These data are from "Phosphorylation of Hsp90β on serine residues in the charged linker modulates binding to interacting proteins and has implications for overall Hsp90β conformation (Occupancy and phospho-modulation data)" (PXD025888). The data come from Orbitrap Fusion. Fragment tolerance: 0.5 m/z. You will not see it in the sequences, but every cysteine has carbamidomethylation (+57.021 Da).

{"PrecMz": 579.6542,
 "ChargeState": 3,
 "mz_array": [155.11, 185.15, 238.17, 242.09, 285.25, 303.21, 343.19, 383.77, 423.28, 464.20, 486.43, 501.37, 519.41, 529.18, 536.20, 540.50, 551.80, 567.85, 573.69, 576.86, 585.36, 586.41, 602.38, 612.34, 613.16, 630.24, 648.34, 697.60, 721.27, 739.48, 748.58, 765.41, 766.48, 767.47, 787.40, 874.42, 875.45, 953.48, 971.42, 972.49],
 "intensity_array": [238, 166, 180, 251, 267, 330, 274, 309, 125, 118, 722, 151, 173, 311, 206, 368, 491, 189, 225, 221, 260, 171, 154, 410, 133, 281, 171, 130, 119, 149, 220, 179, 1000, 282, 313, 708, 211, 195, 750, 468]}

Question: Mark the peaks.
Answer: y1 = 155.11; y2 = 242.09; y3 = 343.19; y5 = 585.36; y7 = 787.40; y8 = 874.42; y9 = 971.42; y9 2+ = 486.43; b2 = 303.21; b4 = 529.18; b5 = 630.24; b6 = 766.48; b6 2+ = 383.77; b9 2+ = 519.41; b10 2+ = 576.86; b13 2+ = 748.58; y9-H2O = 953.48; b2-H2O = 285.25; b5-H2O = 612.34; b7-H2O 2+ = 423.28; b10-H2O 2+ = 567.85; b13-H2O 2+ = 739.48; a5 = 602.38; precursor-H2O 3+ = 573.69; b5-H2O M+1 = 613.16; b6 M+1 = 767.47; y8 M+1 = 875.45; y9 M+1 = 972.49

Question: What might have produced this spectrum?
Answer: {"K[Label:13C(6)15N(2)]R[Label:13C(6)15N(4)]PETK[Label:13C(6)15N(2)]PSSDLETSK[Label:13C(6)15N(2)]": "secure"}